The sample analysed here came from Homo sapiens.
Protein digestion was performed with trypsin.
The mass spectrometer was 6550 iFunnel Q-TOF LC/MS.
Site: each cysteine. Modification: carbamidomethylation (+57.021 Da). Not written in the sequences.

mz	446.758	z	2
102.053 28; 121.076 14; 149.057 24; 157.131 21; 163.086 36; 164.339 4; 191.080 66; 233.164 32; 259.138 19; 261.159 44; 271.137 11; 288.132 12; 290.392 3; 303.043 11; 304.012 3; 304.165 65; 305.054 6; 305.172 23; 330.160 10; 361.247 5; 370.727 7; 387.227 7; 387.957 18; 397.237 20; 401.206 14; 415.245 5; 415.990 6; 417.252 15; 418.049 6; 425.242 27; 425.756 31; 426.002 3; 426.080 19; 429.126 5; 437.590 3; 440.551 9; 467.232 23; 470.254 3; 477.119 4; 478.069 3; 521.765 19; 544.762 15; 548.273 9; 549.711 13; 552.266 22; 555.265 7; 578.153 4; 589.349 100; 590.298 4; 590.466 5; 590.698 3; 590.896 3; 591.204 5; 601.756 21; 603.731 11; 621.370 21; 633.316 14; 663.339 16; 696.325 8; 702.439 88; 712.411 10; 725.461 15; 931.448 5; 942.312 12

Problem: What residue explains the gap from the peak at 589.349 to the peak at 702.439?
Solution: Gap: 113.090 | Match: leucine or isoleucine (L/I) | Residue mass: 113.084

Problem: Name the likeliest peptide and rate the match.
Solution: [Carbamyl]-FLLDTLK (confidence 0.85)

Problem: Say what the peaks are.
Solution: 589.35 y5; 702.44 y6; 191.08 b1; 304.17 b2; 163.09 a1; 417.25 b3; 633.32 b5; 361.25 y3

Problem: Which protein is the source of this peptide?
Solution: Bifunctional epoxide hydrolase 2 (EPHX2, P34913), residues 168 to 174 (shared; other genes: 2).

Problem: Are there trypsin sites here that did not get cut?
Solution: None were missed.